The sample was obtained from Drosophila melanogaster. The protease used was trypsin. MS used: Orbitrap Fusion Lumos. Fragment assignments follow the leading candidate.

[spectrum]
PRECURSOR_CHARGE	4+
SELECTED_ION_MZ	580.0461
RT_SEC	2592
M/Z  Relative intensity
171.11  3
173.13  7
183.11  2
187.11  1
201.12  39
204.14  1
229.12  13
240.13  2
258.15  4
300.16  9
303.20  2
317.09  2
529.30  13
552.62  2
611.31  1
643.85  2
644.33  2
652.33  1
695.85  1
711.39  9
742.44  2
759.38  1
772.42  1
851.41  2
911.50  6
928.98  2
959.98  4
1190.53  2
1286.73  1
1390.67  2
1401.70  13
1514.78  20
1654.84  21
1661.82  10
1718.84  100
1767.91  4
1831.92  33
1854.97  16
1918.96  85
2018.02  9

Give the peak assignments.
171.11 internal-AV
187.11 y2-NH3
201.12 a2
204.14 y2
229.12 b2
258.15 y7(3+)
300.16 b3
303.20 y3
529.30 y5
611.31 y16(3+)
644.33 y6
772.42 y7
851.41 y15-NH3(2+)
959.98 y17(2+)
1401.70 y12
1514.78 y13
1654.84 y15-CH4SO
1661.82 y14
1718.84 y15
1767.91 y16-CH4SO
1831.92 y16
1918.96 y17
2018.02 y18

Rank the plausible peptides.
DLAVSLGM[Oxidation]LDEEQKKDPEVGK (prob. 99%)

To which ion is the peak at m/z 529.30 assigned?
m/z 529.30 corresponds to y5, i.e. the last 5 residues (PEVGK), charge 1+.